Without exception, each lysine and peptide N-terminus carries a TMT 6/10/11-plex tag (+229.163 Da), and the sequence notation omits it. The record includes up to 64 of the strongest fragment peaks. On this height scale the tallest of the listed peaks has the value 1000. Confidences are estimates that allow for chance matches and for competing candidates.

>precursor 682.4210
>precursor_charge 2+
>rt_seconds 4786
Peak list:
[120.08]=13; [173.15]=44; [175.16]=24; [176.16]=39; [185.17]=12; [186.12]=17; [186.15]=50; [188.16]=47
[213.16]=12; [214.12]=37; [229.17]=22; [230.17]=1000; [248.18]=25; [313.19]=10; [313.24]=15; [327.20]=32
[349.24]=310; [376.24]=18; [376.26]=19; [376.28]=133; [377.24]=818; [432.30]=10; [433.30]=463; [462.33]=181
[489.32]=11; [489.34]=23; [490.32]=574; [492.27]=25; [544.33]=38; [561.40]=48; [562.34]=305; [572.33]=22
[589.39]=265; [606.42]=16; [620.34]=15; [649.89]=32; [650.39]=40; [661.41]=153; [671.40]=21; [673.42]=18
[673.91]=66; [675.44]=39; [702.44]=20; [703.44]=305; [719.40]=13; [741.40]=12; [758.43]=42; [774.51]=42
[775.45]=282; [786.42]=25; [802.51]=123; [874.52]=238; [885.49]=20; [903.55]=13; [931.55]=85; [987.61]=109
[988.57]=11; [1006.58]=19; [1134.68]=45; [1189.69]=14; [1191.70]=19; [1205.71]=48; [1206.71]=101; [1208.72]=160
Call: FIVNVEGK
Estimated confidence: 0.99
Modified residues: only the fixed ones
Formula: C58[13C]8H108N12[15N]2O16
Calculated mass: 1362.8277 Da
Explained intensity: 85%
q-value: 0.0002
From protein: Leucine-rich PPR motif-containing protein, mitochondrial (bsf, Q9VJ86)
Protein positions: 663-670
Observed mass: 1362.827 Da
Residues the ladder does not order: none
Peak labels:
376.28 y1
433.30 y2
562.34 y3
661.41 y4
775.45 y5
874.52 y6
987.61 y7
377.24 b1
490.32 b2
589.39 b3
703.44 b4
802.51 b5
931.55 b6
988.57 b7
544.33 y3-H2O
758.43 y5-NH3
349.24 a1
462.33 a2
561.40 a3
675.44 a4
774.51 a5
903.55 a6
673.42 precursor-H2O++
673.91 precursor-NH3++
185.17 int. IV-CO
186.12 int. VN-CO
213.16 int. IV
214.12 int. VN
313.19 int. VNV
327.20 int. IVN
120.08 imm. F
230.17 tag ion

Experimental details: In terms of species, the sample is from Drosophila melanogaster. The peptides result from digestion with trypsin. Acquisition: HCD on Orbitrap Fusion.